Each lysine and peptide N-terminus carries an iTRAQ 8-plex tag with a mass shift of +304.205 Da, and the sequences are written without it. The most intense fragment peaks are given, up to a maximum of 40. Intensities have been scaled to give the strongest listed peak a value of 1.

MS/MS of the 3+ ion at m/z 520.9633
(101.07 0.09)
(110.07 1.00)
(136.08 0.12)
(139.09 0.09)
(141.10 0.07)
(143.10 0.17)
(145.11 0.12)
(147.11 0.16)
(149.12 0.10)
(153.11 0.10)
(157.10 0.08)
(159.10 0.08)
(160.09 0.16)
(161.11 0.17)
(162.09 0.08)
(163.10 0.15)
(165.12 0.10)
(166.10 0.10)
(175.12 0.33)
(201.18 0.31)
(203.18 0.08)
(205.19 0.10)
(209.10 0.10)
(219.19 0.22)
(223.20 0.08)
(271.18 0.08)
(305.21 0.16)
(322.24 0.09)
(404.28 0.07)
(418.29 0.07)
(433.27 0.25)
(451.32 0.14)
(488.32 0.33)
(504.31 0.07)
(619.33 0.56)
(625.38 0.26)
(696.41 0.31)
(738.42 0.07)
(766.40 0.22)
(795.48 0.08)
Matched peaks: {"imm H": 110.07, "b3+": 619.33, "y1+": 175.12, "y4+": 488.32, "y6+": 696.41, "y5+": 625.38, "b1+": 433.27, "b4+": 766.40, "tag ion": 305.21, "internal-AH": 209.10, "imm Q": 101.07, "y7+": 795.48, "y2-NH3+": 271.18, "b2+": 504.31}
Potential peptides:
  QADFVAHSILR 99%
Modifications: only the fixed ones
Intensity explained: 56%
Cleavages seen: 8 of 10
Protein: GMP synthase [glutamine-hydrolyzing] (A0A3Q1HD42)
Position in protein: 587-597
Protein's organism: Acanthochromis polyacanthus
Observed mass: 1559.868 Da

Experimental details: Biological source: Acanthochromis polyacanthus. The sample: material: whole brain; time: juvenile, 5 weeks old; extract: protein, tryptic peptides, SCX fractionated; mixed channels: control and elevated CO2 (short-term, long-term, inter-generational) for sensitive and tolerant parental phenotypes. Digestion of the proteins employed trypsin. MS used: Q Exactive HF.